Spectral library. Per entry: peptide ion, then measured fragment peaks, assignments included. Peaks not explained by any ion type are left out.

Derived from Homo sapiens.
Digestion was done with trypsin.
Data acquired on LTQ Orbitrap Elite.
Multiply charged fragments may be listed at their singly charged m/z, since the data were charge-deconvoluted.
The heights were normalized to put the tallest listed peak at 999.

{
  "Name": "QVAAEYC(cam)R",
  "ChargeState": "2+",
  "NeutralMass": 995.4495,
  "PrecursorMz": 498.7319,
  "MZ": [115.087, 136.077, 143.081, 158.093, 173.092, 175.119, 200.140, 201.088, 210.124, 211.107, 228.134, 272.125, 281.161, 282.144, 299.172, 318.123, 335.151, 352.200, 353.182, 385.170, 609.245, 627.256, 698.292, 752.308, 769.330, 868.396],
  "intensity": [61, 15, 64, 13, 18, 75, 312, 51, 147, 36, 78, 22, 57, 174, 27, 30, 67, 17, 54, 12, 46, 389, 396, 11, 999, 59],
  "ann": ["internal AA-CO", "imm(Y)", "internal AA", "y1-NH3", "internal AE-CO", "y1", "a2", "internal AE", "b2-H2O", "b2-NH3", "b2", "internal AAE", "b3-H2O", "b3-NH3", "b3", "y2-NH3", "y2", "b4-H2O", "b4-NH3", "y6^2+", "y4-H2O", "y4", "y5", "y6-NH3", "y6", "y7"]
}
P(correct): 99%